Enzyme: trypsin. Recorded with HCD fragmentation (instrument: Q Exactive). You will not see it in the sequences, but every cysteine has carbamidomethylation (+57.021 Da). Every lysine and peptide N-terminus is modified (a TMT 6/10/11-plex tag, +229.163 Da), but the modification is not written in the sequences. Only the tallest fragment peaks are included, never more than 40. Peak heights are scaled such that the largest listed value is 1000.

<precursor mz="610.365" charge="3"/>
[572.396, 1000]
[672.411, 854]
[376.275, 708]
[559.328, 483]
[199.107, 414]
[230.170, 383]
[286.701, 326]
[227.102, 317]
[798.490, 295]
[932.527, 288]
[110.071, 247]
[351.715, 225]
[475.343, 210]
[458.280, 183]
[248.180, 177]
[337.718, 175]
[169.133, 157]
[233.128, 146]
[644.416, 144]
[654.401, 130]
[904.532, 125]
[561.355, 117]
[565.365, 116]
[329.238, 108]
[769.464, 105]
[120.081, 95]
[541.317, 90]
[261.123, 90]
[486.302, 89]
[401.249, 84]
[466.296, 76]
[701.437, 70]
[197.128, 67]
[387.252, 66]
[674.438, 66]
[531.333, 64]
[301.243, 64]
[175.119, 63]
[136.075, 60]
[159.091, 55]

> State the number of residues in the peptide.
12 residues.

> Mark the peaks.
[(376.275, "y1"), (475.343, "y2"), (572.396, "y3"), (286.701, "y3++"), (701.437, "y4"), (798.490, "y5"), (329.238, "b1"), (458.280, "b2"), (559.328, "b3"), (672.411, "b4"), (769.464, "b5"), (932.527, "b6"), (541.317, "b3-H2O"), (654.401, "b4-H2O"), (301.243, "a1"), (531.333, "a3"), (644.416, "a4"), (904.532, "a6"), (169.133, "int VP-CO"), (197.128, "int VP"), (199.107, "int PE-CO"), (227.102, "int PE"), (233.128, "int PY-CO"), (261.123, "int PY"), (136.075, "immonium Y"), (230.170, "tag ion")]

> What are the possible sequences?
VETLPYVPEPVK (very strong, 99%)

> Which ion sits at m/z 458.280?
The signal at m/z 458.280 corresponds to b2, namely the first 2 residues (VE), charge 1+.

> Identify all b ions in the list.
b1, b2, b3, b4, b5 and b6.

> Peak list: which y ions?
y1, y2, y3, y4 and y5.

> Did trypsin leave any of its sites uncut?
Missed cleavages: none.